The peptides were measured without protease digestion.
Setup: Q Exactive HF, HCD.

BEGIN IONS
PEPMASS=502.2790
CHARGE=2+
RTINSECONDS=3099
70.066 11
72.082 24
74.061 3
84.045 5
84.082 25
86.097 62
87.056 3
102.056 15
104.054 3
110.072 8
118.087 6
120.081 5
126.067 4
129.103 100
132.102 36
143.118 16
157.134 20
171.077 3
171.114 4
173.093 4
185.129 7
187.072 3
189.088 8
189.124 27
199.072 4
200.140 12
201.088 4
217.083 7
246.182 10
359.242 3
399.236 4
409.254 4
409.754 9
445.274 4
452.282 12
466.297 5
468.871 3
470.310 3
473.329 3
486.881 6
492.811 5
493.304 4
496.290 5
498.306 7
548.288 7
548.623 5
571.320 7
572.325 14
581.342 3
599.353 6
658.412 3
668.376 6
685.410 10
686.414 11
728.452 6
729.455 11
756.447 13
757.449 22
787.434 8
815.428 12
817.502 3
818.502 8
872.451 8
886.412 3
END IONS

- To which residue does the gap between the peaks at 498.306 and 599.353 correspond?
  Measured gap 101.047 versus residue mass 101.048: a match to threonine (T).

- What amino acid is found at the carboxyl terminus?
  It is leucine or isoleucine (L/I).

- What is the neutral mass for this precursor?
  In daltons, 1002.543, from (m/z − 1.00728) × 2.

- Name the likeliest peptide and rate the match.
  {"REIVTSEGL": "98%"}

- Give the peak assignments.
  immonium L/I = 86.097, y(1) = 132.102, y(2) = 189.124, immonium V = 72.082, immonium E = 102.056, b(7) = 815.428, b(8) = 872.451, a(7) = 787.434, b(4) = 498.306, b(5) = 599.353, b(6)-H2O = 668.376, immonium E-H2O = 84.045, y(2)-H2O = 171.114, b(3) = 399.236, immonium T = 74.061, b(5)-H2O = 581.342, a(4) = 470.310

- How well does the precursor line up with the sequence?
  The theoretical m/z is 502.2746, which gives an error of +8.8 ppm.

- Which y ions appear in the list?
  y1 and y2.

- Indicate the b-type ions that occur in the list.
  b3, b4, b5, b7 and b8.